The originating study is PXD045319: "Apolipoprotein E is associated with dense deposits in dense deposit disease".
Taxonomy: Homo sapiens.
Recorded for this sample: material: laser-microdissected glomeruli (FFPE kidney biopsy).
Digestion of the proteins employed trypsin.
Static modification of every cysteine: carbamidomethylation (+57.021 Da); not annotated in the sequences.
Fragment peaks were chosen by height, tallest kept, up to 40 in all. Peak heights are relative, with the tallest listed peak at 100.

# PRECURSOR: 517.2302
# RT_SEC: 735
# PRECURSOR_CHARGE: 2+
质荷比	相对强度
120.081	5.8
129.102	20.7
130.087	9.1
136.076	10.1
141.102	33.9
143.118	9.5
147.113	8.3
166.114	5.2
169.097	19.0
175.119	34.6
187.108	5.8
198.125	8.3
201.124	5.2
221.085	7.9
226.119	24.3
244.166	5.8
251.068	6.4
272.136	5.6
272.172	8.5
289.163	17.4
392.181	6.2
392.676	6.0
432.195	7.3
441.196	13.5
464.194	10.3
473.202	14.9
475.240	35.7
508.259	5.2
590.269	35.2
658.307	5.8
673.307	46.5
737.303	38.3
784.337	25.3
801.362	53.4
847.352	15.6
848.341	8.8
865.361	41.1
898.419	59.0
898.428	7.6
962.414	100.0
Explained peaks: y1 = 175.119, y2 = 289.163, y3 = 475.240, y4 = 590.269, y5 = 737.303, y6 = 865.361, y7 = 962.414, b2 = 169.097, y2-NH3 = 272.136, y5-CH4SO = 673.307, y6-CH4SO = 801.362, y6-H2O = 847.352, y6-NH3 = 848.341, y7-CH4SO = 898.419, y7-NH3^2 = 473.202, a2 = 141.102, int(PQ-CO) = 198.125, int(PQ) = 226.119
Best match: APQM[Oxidation]DWNR (0.99)
Mods: oxidation on M4
Elemental formula: C43H64N14O14S
Theoretical neutral mass: 1032.4447 Da
Mass error: +1.1 ppm
Explained intensity: 75%
Bond coverage: 7 of 7
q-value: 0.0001
Protein match: Na(+)/H(+) exchange regulatory cofactor NHE-RF2 (NHERF2, Q15599)
Organism: Homo sapiens